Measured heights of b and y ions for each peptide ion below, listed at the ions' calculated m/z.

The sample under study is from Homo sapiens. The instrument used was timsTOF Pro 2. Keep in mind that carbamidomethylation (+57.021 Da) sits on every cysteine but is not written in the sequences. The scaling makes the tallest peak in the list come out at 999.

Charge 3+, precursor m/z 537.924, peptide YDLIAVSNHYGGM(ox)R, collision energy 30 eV
392.182|999[b3] 554.254|883[y10²⁺] 518.735|791[y9²⁺] 610.796|710[y11²⁺] 667.338|637[y12²⁺] 599.261|625[y5]
469.201|548[y8²⁺] 1036.463|509[y9] 279.098|501[b2] 724.851|390[y13²⁺] 850.362|235[y7] 736.320|177[y6]
436.197|131[y4]

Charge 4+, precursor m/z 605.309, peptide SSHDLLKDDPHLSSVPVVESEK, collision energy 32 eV
766.871|999[b14²⁺] 653.325|641[b6] 679.839|628[b12²⁺] 591.298|566[y5] 973.520|511[y9] 816.405|504[b15²⁺]
690.367|462[y6] 723.355|446[b13²⁺] 427.157|430[b4] 883.452|403[y16²⁺] 914.465|387[b17²⁺] 1011.474|368[b9]
787.420|355[y7] 363.187|335[y3] 492.230|335[y4] 540.241|286[b5] 506.241|238[b9²⁺] 781.420|88[b7]

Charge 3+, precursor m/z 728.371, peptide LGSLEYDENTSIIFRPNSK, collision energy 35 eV
703.375|999[y12²⁺] 638.854|572[y11²⁺] 906.942|525[y15²⁺] 1007.000|525[y17²⁺] 1035.510|525[y18²⁺] 500.271|495[b5]
974.578|478[y8] 1209.527|440[b11] 842.420|401[y14²⁺] 748.410|393[y6] 861.494|384[y7]

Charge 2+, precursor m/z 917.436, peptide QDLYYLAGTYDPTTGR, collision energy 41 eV
683.304|999[b5] 531.289|748[y5] 924.446|700[b8] 867.425|646[b7] 967.448|479[y9] 646.315|455[y6]
1314.632|407[y12] 796.388|377[b6]

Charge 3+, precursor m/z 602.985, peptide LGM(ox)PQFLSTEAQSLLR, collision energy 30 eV
543.260|999[b5] 687.415|613[y6] 690.328|608[b6] 917.505|405[y8] 401.287|357[y3] 803.412|333[b7]
616.378|106[y5]